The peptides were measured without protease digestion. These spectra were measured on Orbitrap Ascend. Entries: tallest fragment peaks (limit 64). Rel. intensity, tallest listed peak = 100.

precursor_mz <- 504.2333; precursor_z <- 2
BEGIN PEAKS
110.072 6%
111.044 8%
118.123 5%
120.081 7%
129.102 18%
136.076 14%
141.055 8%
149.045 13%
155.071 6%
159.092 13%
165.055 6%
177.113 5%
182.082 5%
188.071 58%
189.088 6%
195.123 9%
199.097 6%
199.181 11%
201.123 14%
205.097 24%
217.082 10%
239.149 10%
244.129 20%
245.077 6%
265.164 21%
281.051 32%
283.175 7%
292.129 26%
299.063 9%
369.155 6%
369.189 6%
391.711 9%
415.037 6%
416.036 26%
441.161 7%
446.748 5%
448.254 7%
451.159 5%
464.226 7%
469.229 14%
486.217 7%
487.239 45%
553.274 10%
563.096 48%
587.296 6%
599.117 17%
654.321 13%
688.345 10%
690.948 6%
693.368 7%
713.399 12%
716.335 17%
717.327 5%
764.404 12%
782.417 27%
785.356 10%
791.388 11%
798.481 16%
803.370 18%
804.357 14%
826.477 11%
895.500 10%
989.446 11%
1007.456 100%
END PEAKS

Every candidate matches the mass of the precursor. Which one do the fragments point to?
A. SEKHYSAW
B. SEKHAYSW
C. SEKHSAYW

B
Matched b and y ions per candidate: 4 for A, 7 for B and 4 for C.

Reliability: 99%
Matched peaks:
- y1, 205.097
- y2, 292.129
- y6, 791.388
- b2, 217.082
- b5, 553.274
- b6, 716.335
- b7, 803.370
- b4-H2O, 464.226
- b7-H2O, 785.356
- a2, 189.088
- a6, 688.345
- precursor, 1007.456
- imm. H, 110.072
- imm. Y, 136.076
- imm. W, 159.092
Probable second peptide in the scan: ILKDGIHNV, 2+, precursor 504.80. Ions: y3 369.189, y6 654.321, y7 782.417, y8 895.500